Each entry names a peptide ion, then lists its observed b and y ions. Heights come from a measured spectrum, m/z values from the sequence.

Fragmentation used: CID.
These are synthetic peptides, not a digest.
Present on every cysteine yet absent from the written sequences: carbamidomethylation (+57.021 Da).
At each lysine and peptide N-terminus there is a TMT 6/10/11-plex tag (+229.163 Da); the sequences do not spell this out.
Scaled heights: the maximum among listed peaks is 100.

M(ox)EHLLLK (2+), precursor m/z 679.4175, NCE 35
[358.268]=1.0(y4^2+) [376.276]=79.0(y1) [377.206]=24.0(b1) [378.699]=2.0(b4^2+) [435.241]=1.0(b5^2+) [489.360]=65.0(y2) [491.318]=2.0(y6^2+) [506.248]=44.0(b2)
[602.444]=100.0(y3) [643.307]=26.0(b3) [715.528]=41.0(y4) [756.391]=38.0(b4) [852.587]=72.0(y5) [869.475]=38.0(b5) [981.629]=32.0(y6) [982.559]=52.0(b6)

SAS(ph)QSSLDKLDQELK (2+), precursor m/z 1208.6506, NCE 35
[376.276]=16.0(y1) [388.239]=4.0(b2) [489.360]=15.0(y2) [555.238]=2.0(b3) [618.402]=6.0(y3) [666.419]=11.0(y7^2+) [721.868]=1.0(b9^2+) [723.932]=5.0(y8^2+)
[746.461]=80.0(y4) [770.328]=3.0(b5) [778.410]=1.0(b10^2+) [780.474]=2.0(y9^2+) [823.990]=3.0(y10^2+) [835.924]=2.0(b11^2+) [857.360]=3.0(b6) [861.488]=16.0(y5)
[867.506]=4.0(y11^2+) [899.953]=4.0(b12^2+) [931.535]=5.0(y12^2+) [964.474]=4.0(b13^2+) [970.444]=5.0(b7) [974.572]=15.0(y6) [1015.035]=6.0(y13^2+) [1021.016]=16.0(b14^2+)
[1050.553]=6.0(y14^2+) [1085.471]=45.0(b8) [1331.830]=100.0(y7) [1442.729]=6.0(b9) [1446.857]=12.0(y8) [1555.813]=7.0(b10) [1559.941]=7.0(y9) [1646.973]=10.0(y10)
[1670.840]=32.0(b11) [1734.005]=8.0(y11) [1798.899]=2.0(b12) [1862.063]=5.0(y12) [1927.941]=3.0(b13)

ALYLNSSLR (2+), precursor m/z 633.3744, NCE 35
[231.637]=7.0(y4^2+) [288.203]=16.0(y2) [301.207]=82.0(b1) [375.235]=8.0(y3) [414.291]=75.0(b2) [462.267]=18.0(y4) [576.310]=33.0(y5) [577.355]=100.0(b3)
[689.394]=57.0(y6) [690.439]=81.0(b4) [804.482]=50.0(b5) [852.457]=99.0(y7) [891.514]=34.0(b6) [965.541]=99.0(y8) [978.546]=57.0(b7) [1091.630]=86.0(b8)

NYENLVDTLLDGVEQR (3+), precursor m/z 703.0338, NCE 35
[303.178]=18.4(y2) [432.220]=60.5(y3) [465.256]=2.6(y8^2+) [507.276]=13.2(b2) [515.780]=10.5(y9^2+) [531.289]=15.8(y4) [573.293]=5.3(y10^2+) [588.310]=100.0(y5)
[622.828]=10.5(y11^2+) [636.319]=18.4(b3) [679.370]=7.9(y12^2+) [736.391]=2.6(y13^2+) [750.362]=10.5(b4) [800.912]=7.9(y14^2+) [816.421]=79.0(y7) [863.446]=15.8(b5)
[882.444]=2.6(y15^2+) [929.505]=5.3(y8) [962.514]=21.0(b6) [1030.553]=7.9(y9) [1077.541]=7.9(b7) [1145.580]=5.3(y10) [1178.589]=7.9(b8) [1291.673]=5.3(b9)

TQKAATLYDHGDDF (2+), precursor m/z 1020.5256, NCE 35
[331.218]=2.5(b1) [586.874]=6.3(b7^2+) [590.221]=25.3(y5) [612.762]=3.8(y11^2+) [668.405]=3.8(b8^2+) [705.247]=7.6(y6) [725.919]=67.1(b9^2+) [791.391]=5.1(y12^2+)
[794.448]=25.3(b10^2+) [816.534]=6.3(b3) [822.959]=13.9(b11^2+) [855.420]=32.9(y13^2+) [868.311]=7.6(y7) [880.473]=58.3(b12^2+) [887.571]=13.9(b4) [937.986]=100.0(b13^2+)
[958.609]=19.0(b5) [981.395]=6.3(y8) [1059.656]=8.9(b6) [1082.443]=5.1(y9) [1153.480]=2.5(y10) [1172.740]=11.4(b7) [1224.517]=2.5(y11) [1335.804]=12.7(b8)
[1450.831]=38.0(b9)

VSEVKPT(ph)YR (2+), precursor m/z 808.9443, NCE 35
[329.239]=14.0(b1) [338.182]=44.0(y2) [416.271]=4.0(b2) [487.257]=2.0(y5^2+) [501.323]=15.0(b5^2+) [519.196]=19.0(y3) [536.791]=15.0(y6^2+) [545.313]=19.0(b3)
[601.313]=12.0(y7^2+) [616.249]=31.0(y4) [640.357]=3.0(b7^2+) [644.382]=22.0(b4) [644.829]=19.0(y8^2+) [973.507]=17.0(y5) [1001.640]=100.0(b5) [1072.575]=14.0(y6)
[1098.692]=8.0(b6) [1279.706]=2.0(b7) [1288.650]=11.0(y8) [1442.770]=16.0(b8)

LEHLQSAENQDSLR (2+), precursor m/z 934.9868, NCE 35
[288.203]=2.0(y2) [343.254]=31.0(b1) [375.235]=84.0(y3) [472.297]=100.0(b2) [490.262]=13.0(y4) [504.787]=2.0(b7^2+) [569.309]=5.0(b8^2+) [609.356]=93.0(b3)
[618.321]=10.0(y5) [626.330]=7.0(b9^2+) [690.359]=12.0(b10^2+) [699.342]=7.0(y12^2+) [722.440]=74.0(b4) [732.363]=74.0(y6) [747.873]=16.0(b11^2+) [763.863]=8.0(y13^2+)
[791.389]=11.0(b12^2+) [847.931]=6.0(b13^2+) [850.498]=73.0(b5) [861.406]=22.0(y7) [937.530]=4.0(b6) [1008.568]=20.0(b7) [1019.475]=77.0(y9) [1137.610]=49.0(b8)
[1147.534]=58.0(y10) [1251.653]=13.0(b9) [1260.618]=63.0(y11) [1379.712]=12.0(b10) [1397.677]=78.0(y12) [1494.739]=68.0(b11) [1526.719]=26.0(y13) [1581.771]=3.0(b12)
[1694.855]=12.0(b13)

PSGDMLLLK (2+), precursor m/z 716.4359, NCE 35
[376.276]=37.0(y1) [414.255]=6.0(b2) [471.276]=4.0(b3) [489.360]=36.0(y2) [586.303]=100.0(b4) [602.444]=25.0(y3) [830.428]=26.0(b6) [846.568]=77.0(y5)
[943.512]=39.0(b7) [961.595]=5.0(y6) [1018.617]=9.0(y7) [1056.596]=25.0(b8) [1105.649]=6.0(y8)

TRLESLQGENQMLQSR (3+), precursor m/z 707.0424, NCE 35
[244.163]=6.7(b2^2+) [262.151]=10.0(y2) [331.218]=36.7(b1) [365.226]=26.7(b4^2+) [390.210]=26.7(y3) [408.742]=13.3(b5^2+) [465.285]=10.0(b6^2+) [487.319]=3.3(b2)
[503.294]=40.0(y4) [529.314]=70.0(b7^2+) [531.753]=3.3(y9^2+) [557.825]=26.7(b8^2+) [600.403]=10.0(b3) [622.346]=80.0(b9^2+) [634.334]=46.7(y5) [652.325]=10.0(y11^2+)
[679.367]=63.3(b10^2+) [695.841]=13.3(y12^2+) [729.446]=30.0(b4) [743.397]=100.0(b11^2+) [760.362]=3.3(y13^2+) [762.393]=26.7(y6) [808.917]=63.3(b12^2+) [816.478]=10.0(b5)
[865.459]=56.7(b13^2+) [876.436]=53.3(y7) [894.955]=10.0(y15^2+) [929.562]=46.7(b6) [973.004]=40.0(b15^2+) [1005.478]=13.3(y8) [1057.620]=13.3(b7) [1062.500]=46.7(y9)
[1114.642]=3.3(b8) [1190.558]=6.7(y10) [1243.684]=6.7(b9) [1390.674]=6.7(y12) [1788.902]=6.7(y15)

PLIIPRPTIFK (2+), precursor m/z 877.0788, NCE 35
[376.276]=24.0(y1) [440.307]=59.0(b2) [523.344]=15.0(y2) [544.345]=3.0(y7^2+) [553.391]=100.0(b3) [559.368]=2.0(b8^2+) [600.887]=8.0(y8^2+) [615.910]=2.0(b9^2+)
[636.428]=6.0(y3) [657.429]=8.0(y9^2+) [666.475]=81.0(b4) [689.445]=13.0(b10^2+) [713.971]=4.0(y10^2+) [737.476]=15.0(y4) [763.528]=3.0(b5) [834.529]=53.0(y5)
[919.629]=14.0(b6) [990.630]=5.0(y6) [1016.682]=6.0(b7) [1087.682]=98.0(y7) [1117.729]=3.0(b8) [1200.767]=58.0(y8) [1230.814]=8.0(b9) [1313.851]=36.0(y9)
[1377.882]=17.0(b10) [1426.935]=9.0(y10)

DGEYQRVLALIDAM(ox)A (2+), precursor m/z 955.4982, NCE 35
[345.197]=3.0(b1) [531.261]=3.0(b3) [595.822]=2.0(b8^2+) [631.341]=4.0(b9^2+) [687.883]=10.0(b10^2+) [694.325]=1.0(b4) [744.425]=17.0(b11^2+) [801.938]=100.0(b12^2+)
[822.383]=1.0(b5) [837.457]=23.0(b13^2+) [910.974]=11.0(b14^2+) [1077.553]=1.0(b7) [1190.637]=4.0(b8) [1261.674]=4.0(b9) [1374.758]=4.0(b10) [1379.735]=1.0(y12)
[1487.842]=4.0(b11) [1565.799]=2.0(y14) [1602.869]=1.0(b12) [1673.906]=1.0(b13)